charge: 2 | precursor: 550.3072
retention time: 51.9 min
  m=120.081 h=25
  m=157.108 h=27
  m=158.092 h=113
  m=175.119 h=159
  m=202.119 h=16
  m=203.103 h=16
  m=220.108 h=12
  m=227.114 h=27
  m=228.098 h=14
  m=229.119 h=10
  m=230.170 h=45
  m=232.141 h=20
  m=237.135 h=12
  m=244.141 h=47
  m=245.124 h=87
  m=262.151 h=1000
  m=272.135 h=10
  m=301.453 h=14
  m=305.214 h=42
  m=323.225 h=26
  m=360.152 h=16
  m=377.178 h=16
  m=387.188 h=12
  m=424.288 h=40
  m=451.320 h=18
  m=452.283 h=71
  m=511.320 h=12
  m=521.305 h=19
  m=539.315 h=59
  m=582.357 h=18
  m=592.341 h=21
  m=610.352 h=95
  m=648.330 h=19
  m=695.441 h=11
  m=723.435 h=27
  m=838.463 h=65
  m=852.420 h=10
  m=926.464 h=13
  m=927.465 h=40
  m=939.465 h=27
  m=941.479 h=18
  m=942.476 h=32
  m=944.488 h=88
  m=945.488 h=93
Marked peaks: 175.119 y1 +R, 262.151 y2 +S, 377.178 y3 +D, 648.330 y6 +SAL, 452.283 b1 +[TMTpro]-F, 539.315 b2 +S, 610.352 b3 +A, 723.435 b4 +L, 838.463 b5 +D, 157.108 y1-H2O, 158.092 y1-NH3, 244.141 y2-H2O, 245.124 y2-NH3, 360.152 y3-NH3, 521.305 b2-H2O, 592.341 b3-H2O, 424.288 a1, 511.320 a2, 582.357 a3, 695.441 a4, 229.119 int. LD, 387.188 int. SALD, 120.081 imm(F), 305.214 whole tag
Best match: [TMTpro]-FSALDSR
How sure: secure
PTMs: a TMTpro tag on the N-terminus
Elemental formula: C42[13C]7H79N11[15N]2O15
Error: +0.4 ppm
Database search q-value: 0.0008
Protein's organism: Mus musculus

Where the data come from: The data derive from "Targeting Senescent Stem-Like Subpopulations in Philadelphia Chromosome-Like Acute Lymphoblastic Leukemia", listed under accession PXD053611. Sample origin: Mus musculus. Sample details: run type: fraction series; material: leukemia cells from xenograft; health: CRLF2-rearranged Ph-like B-cell acute lymphoblastic leukemia; treatment: ruxolitinib in vivo; extract: TiO2 phosphopeptide enrichment; mixed channels: ruxolitinib 0, 3, 7, 28, 56 days in two xenograft models; fraction: 20. For digestion, trypsin was used. The instrument in this experiment was Q Exactive HF; ions were fragmented by HCD.